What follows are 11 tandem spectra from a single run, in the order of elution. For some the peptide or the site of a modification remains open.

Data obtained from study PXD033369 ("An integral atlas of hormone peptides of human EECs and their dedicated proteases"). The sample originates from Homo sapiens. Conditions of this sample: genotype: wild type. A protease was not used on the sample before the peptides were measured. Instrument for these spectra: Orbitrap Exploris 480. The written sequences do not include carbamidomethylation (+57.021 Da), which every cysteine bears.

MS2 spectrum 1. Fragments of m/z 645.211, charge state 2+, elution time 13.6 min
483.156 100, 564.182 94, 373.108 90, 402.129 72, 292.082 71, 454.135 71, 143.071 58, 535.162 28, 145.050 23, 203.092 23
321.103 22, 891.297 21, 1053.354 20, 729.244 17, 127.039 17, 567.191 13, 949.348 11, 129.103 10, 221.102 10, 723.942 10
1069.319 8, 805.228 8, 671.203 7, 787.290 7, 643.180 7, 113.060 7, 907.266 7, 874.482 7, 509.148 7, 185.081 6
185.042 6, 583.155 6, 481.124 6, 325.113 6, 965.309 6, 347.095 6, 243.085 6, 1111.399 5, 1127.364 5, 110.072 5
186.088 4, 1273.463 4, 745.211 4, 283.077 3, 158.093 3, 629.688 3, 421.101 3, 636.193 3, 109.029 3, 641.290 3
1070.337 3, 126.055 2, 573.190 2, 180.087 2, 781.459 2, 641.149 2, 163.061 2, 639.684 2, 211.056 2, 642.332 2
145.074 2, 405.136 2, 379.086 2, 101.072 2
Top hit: no confident match

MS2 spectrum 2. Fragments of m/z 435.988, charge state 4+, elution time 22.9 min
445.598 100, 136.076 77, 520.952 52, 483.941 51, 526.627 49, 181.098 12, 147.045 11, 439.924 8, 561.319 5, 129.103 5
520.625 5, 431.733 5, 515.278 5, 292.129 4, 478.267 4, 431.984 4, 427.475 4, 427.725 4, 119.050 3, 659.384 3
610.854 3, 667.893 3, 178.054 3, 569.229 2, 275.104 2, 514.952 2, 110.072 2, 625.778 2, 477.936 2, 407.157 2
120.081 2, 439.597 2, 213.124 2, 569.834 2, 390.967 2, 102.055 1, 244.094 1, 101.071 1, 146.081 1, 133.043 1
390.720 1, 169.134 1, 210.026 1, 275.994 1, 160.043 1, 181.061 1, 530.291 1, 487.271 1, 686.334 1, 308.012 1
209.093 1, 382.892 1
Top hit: YQDPVSLRRGSHRLG - 90%
Chemical formula: C74H121N27O22
Bond coverage: 4 of 14
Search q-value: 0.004
Protein's organism: Homo sapiens
Order not shown by the fragments: P4-V5, S6-G15
Matched peaks: {"y12^3+": 445.598, "imm(Y)": 136.076, "y13^3+": 483.941, "y14^3+": 526.627, "y10-NH3^2+": 561.319, "prec-NH3^4+": 431.733, "b2": 292.129, "prec-NH3^4+ M+1": 431.984, "y12-NH3^2+": 659.384, "y11-NH3^2+": 610.854, "y12^2+": 667.893, "b2-NH3": 275.104, "imm(H)": 110.072, "b3": 407.157, "y10^2+": 569.834, "internal QD": 244.094, "imm(Q)": 101.071}

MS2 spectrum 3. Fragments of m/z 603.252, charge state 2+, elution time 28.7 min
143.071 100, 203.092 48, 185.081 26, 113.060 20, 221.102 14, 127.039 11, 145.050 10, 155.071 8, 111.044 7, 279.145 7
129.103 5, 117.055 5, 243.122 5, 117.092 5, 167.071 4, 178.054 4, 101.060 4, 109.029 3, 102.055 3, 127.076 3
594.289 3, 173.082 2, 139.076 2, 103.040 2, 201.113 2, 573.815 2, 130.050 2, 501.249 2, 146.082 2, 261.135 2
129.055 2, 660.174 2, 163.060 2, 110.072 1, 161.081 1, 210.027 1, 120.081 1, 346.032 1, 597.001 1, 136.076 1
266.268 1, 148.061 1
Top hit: unassigned

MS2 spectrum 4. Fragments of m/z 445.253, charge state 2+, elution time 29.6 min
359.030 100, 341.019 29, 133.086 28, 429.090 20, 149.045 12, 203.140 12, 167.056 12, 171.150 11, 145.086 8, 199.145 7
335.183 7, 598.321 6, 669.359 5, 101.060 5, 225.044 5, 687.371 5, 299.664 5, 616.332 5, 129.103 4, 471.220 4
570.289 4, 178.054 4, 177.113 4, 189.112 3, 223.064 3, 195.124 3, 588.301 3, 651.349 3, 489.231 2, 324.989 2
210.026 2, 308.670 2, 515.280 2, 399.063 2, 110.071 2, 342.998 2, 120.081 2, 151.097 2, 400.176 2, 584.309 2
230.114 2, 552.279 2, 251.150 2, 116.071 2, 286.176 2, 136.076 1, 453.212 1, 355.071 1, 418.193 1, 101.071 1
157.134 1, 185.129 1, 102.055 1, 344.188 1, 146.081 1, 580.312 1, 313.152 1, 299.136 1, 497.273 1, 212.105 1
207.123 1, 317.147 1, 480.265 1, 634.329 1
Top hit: unassigned

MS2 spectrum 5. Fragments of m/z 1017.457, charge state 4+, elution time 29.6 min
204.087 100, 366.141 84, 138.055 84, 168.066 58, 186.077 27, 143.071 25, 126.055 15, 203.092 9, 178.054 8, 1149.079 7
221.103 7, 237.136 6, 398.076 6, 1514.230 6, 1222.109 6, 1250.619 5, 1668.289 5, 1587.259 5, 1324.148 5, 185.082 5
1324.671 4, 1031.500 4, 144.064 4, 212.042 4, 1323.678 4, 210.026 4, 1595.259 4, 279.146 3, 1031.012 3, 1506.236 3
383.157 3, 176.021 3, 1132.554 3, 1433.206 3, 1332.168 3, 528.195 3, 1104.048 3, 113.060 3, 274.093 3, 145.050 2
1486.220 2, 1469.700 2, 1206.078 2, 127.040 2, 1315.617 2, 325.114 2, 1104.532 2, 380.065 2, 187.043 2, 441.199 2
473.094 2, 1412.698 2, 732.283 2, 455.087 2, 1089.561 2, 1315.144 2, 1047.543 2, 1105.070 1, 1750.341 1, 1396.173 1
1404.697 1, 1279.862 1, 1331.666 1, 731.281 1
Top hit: no peptide assigned

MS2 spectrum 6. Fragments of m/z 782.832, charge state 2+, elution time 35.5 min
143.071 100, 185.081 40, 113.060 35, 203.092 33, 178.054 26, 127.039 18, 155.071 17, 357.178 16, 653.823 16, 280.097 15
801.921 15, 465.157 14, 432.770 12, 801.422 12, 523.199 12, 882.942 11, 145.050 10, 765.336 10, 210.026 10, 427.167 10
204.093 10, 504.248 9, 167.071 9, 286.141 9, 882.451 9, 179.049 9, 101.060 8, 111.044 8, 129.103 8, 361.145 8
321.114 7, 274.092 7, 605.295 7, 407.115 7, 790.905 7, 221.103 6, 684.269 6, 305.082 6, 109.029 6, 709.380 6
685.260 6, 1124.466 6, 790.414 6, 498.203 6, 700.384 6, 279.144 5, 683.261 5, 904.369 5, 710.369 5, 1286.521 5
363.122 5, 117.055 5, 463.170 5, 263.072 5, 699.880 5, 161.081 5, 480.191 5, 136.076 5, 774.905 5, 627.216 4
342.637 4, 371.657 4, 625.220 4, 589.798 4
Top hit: none found

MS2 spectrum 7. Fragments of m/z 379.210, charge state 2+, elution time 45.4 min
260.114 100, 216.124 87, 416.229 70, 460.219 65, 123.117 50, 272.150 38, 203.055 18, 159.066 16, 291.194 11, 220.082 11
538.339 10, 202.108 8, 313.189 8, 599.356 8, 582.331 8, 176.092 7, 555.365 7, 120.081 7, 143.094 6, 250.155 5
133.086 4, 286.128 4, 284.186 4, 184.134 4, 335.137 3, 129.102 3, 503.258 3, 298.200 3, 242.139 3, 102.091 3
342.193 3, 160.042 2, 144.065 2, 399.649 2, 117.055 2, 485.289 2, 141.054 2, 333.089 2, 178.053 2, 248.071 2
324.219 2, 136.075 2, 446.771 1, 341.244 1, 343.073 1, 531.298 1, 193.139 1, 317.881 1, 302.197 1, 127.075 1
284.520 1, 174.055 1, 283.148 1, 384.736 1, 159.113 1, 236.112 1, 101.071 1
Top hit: no reliable match

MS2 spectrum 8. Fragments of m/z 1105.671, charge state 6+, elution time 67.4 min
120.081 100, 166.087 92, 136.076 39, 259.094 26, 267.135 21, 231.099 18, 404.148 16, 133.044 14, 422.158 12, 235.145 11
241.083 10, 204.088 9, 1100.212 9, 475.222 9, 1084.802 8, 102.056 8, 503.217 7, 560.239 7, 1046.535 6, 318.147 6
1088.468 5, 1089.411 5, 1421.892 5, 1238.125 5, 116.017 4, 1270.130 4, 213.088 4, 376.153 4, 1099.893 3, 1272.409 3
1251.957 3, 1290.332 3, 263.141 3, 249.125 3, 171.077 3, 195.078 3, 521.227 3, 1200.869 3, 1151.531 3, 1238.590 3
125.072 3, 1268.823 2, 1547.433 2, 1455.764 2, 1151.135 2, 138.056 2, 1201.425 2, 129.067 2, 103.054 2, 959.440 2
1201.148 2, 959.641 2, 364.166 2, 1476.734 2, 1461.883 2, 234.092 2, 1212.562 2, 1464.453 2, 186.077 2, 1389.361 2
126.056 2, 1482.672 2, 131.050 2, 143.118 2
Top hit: none found

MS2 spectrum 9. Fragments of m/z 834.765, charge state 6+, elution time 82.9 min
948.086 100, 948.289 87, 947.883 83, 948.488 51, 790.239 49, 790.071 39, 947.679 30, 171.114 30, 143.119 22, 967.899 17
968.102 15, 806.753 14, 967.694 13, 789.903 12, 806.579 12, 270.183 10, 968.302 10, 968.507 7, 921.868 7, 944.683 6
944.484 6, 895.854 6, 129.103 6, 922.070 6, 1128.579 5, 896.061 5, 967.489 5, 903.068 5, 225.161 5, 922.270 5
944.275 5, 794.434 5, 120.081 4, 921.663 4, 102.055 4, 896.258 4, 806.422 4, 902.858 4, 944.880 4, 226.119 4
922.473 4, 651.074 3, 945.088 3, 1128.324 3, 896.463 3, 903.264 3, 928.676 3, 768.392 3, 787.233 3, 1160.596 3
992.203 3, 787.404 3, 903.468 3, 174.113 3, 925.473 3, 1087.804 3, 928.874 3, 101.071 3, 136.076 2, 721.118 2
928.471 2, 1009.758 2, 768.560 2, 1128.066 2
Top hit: no confident match

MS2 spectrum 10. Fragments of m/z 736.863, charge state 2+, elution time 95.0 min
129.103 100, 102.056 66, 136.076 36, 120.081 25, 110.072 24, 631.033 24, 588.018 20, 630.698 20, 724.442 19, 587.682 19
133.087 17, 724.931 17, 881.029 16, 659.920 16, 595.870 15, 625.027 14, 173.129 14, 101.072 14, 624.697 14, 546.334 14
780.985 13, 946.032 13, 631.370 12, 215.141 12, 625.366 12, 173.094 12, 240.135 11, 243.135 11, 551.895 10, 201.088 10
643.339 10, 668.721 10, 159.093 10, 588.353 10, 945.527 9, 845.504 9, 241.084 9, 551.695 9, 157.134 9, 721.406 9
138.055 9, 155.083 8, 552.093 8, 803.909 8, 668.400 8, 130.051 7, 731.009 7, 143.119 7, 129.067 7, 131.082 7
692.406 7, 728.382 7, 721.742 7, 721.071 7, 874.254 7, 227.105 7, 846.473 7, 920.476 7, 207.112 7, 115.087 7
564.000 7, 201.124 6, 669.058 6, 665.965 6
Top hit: unknown

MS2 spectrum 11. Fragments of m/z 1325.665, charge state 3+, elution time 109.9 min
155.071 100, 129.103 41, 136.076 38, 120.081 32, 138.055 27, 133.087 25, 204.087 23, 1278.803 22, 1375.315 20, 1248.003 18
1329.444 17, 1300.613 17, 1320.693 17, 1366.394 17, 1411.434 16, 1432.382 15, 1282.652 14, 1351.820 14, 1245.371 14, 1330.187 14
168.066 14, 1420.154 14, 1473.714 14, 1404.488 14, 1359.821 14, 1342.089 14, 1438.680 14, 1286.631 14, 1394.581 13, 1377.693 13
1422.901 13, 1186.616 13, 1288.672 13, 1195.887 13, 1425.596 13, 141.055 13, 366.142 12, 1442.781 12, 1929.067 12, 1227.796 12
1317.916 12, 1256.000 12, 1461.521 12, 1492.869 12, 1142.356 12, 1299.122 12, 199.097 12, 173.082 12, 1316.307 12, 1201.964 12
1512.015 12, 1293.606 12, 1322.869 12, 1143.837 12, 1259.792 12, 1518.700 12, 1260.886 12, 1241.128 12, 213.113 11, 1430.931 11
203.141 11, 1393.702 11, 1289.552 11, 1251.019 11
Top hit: no reliable match